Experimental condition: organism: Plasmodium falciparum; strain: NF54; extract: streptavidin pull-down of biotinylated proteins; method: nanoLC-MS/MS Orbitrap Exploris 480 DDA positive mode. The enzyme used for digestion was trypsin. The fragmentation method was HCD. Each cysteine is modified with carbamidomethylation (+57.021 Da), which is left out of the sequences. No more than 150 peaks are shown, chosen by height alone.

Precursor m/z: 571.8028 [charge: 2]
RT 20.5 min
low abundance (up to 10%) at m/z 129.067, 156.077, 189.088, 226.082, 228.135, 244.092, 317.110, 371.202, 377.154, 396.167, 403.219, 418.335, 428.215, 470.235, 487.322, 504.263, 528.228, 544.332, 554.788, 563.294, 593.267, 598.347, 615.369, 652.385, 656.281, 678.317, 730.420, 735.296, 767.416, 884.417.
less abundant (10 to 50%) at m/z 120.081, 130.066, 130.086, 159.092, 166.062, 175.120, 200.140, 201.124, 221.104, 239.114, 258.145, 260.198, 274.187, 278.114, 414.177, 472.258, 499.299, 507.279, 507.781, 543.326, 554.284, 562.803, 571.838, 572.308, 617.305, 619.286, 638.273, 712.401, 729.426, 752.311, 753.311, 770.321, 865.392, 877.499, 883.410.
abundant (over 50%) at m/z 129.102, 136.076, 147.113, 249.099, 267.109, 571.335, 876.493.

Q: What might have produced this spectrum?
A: EHFNQNLIK
Posterior probability: 0.99
Other possibilities: n/a

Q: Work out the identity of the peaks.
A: 147.113 y1; 260.198 y2; 487.322 y4; 729.426 y6; 876.493 y7; 507.279 y8^2; 267.109 b2; 414.177 b3; 528.228 b4; 656.281 b5; 770.321 b6; 883.410 b7; 129.102 y1-H2O; 130.086 y1-NH3; 598.347 y5-NH3; 712.401 y6-NH3; 249.099 b2-H2O; 396.167 b3-H2O; 638.273 b5-H2O; 752.311 b6-H2O; 377.154 b6-NH3^2; 865.392 b7-H2O; 239.114 a2; 562.803 parent-H2O^2; 563.294 parent-NH3^2; 200.140 int(NL-CO); 228.135 int(NL); 470.235 int(NQNL); 120.081 imm F; 507.781 y8^2 M+1; 753.311 b6-H2O M+1; 877.499 y7 M+1; 884.417 b7 M+1

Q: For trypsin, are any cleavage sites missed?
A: No missed cleavages.

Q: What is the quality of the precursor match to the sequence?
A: From the calculated m/z, 571.8013, an error of +2.7 ppm follows.

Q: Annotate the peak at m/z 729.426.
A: Peak at m/z 729.426, assigned y6: the last 6 residues (NQNLIK), charge 1+.